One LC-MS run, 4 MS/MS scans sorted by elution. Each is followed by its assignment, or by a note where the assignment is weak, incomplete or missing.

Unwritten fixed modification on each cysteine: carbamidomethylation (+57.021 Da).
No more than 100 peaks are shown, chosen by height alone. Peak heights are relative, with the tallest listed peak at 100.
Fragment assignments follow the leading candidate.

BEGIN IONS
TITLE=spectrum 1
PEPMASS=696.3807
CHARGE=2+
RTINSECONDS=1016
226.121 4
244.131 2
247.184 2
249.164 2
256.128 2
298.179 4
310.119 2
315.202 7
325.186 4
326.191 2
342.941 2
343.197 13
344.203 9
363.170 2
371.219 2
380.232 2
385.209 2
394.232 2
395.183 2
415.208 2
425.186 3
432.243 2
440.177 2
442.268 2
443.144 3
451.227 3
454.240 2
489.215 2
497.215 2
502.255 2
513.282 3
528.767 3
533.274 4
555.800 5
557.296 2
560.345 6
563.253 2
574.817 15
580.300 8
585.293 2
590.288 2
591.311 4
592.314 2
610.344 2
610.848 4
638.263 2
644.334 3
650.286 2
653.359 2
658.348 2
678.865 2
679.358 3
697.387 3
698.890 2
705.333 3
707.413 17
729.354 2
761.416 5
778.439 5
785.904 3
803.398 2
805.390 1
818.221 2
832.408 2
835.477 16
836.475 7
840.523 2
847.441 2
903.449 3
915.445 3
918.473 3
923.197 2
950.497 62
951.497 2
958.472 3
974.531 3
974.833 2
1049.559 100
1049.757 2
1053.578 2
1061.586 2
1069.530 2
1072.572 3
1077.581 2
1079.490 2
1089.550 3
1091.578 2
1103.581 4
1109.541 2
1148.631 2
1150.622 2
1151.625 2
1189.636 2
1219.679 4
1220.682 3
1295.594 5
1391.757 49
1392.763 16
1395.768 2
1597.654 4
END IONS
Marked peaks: none
Interpretation: no reliable match

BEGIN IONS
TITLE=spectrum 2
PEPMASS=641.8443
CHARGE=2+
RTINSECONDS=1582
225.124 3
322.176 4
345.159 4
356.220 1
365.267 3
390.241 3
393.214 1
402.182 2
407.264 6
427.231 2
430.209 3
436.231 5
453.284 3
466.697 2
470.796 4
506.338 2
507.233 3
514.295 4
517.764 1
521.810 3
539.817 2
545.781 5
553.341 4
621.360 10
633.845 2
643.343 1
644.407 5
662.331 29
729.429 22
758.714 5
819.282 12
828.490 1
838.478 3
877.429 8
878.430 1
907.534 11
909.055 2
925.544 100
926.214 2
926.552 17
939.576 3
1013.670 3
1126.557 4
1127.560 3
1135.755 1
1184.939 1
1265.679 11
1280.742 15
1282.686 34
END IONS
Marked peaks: none
Interpretation: not identified

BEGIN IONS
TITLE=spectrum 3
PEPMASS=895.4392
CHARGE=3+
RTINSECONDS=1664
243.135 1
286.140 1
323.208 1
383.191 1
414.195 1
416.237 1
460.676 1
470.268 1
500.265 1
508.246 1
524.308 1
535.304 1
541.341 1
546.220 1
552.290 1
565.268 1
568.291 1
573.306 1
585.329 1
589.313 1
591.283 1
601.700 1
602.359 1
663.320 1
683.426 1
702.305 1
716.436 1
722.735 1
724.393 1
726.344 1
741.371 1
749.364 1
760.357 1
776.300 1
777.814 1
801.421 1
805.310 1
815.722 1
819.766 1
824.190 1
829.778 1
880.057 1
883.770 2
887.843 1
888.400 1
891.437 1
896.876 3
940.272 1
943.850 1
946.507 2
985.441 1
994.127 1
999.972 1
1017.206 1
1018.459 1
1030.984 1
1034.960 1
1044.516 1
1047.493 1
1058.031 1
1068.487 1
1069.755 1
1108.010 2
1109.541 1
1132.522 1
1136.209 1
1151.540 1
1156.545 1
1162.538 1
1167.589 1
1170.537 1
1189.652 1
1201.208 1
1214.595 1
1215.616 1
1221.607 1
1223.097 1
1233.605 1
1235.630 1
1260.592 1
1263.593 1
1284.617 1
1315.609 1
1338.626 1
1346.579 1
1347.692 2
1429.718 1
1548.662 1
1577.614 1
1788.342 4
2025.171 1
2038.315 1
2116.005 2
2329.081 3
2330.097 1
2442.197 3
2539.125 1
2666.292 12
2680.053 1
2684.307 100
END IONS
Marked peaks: 716.436 -> y6 | 416.237 -> y7^2+ | 946.507 -> y8 | 726.344 -> y12^2+ | 2116.005 -> y18 | 1108.010 -> y19^2+ | 2329.081 -> y20 | 2442.197 -> y21 | 1221.607 -> y21^2+ | 243.135 -> b2 | 470.268 -> b4 | 1347.692 -> b12 | 1044.516 -> y9-NH3 | 1156.545 -> y20-NH3^2+ | 1215.616 -> b11-H2O | 1260.592 -> b22-H2O^2+ | 2330.097 -> y20 iso1
Interpretation: EIINVGHSFHVNFEDN[+0.9840]DNRSVLK (confidence 0.75); EIINVGHSFHVNFEDNDN[+0.9840]RSVLK (confidence 0.10)
Same sequence; the site is what is uncertain.

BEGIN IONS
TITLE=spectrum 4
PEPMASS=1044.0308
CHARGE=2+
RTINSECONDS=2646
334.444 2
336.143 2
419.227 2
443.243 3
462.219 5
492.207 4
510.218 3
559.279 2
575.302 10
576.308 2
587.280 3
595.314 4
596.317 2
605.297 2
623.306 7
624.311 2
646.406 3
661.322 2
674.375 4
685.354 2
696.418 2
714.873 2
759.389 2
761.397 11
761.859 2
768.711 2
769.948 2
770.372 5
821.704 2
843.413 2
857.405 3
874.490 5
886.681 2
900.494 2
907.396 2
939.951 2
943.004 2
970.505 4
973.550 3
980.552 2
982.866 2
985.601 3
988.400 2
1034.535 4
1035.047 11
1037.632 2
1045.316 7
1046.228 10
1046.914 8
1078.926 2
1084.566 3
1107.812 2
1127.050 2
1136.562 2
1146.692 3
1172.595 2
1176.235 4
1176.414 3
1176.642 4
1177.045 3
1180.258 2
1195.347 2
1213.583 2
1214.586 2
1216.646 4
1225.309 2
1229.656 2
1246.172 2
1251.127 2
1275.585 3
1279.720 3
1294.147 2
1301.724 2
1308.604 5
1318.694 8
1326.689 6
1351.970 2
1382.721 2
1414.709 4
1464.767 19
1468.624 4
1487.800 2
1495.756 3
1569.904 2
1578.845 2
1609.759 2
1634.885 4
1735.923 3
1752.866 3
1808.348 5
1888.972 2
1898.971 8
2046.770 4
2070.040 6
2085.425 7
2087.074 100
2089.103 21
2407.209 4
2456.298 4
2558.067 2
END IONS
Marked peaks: 462.219 -> y4 | 575.302 -> y5 | 674.375 -> y6 | 761.397 -> y7 | 874.490 -> y8 | 973.550 -> y9 | 1216.646 -> y11 | 1464.767 -> y13 | 1634.885 -> y15 | 1735.923 -> y16 | 1898.971 -> y17 | 510.218 -> b5 | 623.306 -> b6 | 770.372 -> b7 | 1213.583 -> b11 | 970.505 -> b18^2+ | 492.207 -> b5-H2O | 605.297 -> b6-H2O | 1495.756 -> b14-NH3 | 595.314 -> a6 | 1035.047 -> prec-H2O^2+ | 419.227 -> int(TGIF) | 576.308 -> y5 iso1 | 596.317 -> a6 iso1 | 624.311 -> b6 iso1 | 1214.586 -> b11 iso1
Interpretation: STYTGIFTDQVLSVLKGEE (confidence 0.99)

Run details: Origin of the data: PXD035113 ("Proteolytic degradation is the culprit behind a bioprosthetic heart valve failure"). Sample source (organism): Homo sapiens. The peptides result from digestion with trypsin. Instrument | maXis.